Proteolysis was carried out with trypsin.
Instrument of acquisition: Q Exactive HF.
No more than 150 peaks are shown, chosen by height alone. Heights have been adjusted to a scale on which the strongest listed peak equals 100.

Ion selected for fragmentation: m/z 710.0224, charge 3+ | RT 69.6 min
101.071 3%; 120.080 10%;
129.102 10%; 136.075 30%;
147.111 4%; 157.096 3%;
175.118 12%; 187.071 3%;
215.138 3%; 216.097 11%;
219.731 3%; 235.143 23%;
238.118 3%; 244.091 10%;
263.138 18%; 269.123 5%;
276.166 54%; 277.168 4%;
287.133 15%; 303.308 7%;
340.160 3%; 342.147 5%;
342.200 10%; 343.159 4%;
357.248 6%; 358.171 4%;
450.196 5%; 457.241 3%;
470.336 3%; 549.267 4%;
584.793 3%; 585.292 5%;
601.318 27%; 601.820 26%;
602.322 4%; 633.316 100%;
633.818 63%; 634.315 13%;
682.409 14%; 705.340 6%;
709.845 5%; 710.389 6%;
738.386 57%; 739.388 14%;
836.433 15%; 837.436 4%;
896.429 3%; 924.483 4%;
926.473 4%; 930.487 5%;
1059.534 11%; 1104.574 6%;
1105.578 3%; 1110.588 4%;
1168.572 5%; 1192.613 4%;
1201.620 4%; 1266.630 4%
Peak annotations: 633.316 y11++, 633.818 y11++ 13C, 738.386 y6, 276.166 y2, 136.075 imm Y, 601.318 y11-CH4SO++, 601.820 y11-CH4SO++ 13C, 235.143 a2, 263.138 b2, 287.133 int. SQA, 739.388 y6 13C, 634.315 y11++ 13C2, 175.118 y1, 216.097 int. SQ, 129.102 int. VG-CO, 705.340 y13++, 1104.574 y10-CH4SO, 450.196 int. YSQA, 269.123 int. SQA-H2O, 342.147 int. PPM[+15.9949], 1168.572 y10, 585.292 y10++ 13C, 277.168 y2 13C, 924.483 y8, 549.267 b5, 1201.620 y11-CH4SO, 602.322 y11-CH4SO++ 13C2, 358.171 int. SQAA, 584.793 y10++, 1105.578 y10-CH4SO 13C, 157.096 int. VG, 101.071 imm Q
Proposed sequence: VYSQAAVGSPPM[+15.9949]SVPHLDTR
Match confidence: highly likely, 90%
Modified residues: oxidation on M12
Chemical formula: C92H146N26O30S
Calculated monoisotopic mass: 2127.0419 Da
Precursor error: +1.6 ppm
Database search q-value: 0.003
Order not shown by the fragments: V1-Y2, S3-A5, A6-V7, G8-S9, P11-M12, S13-V14, P15-D18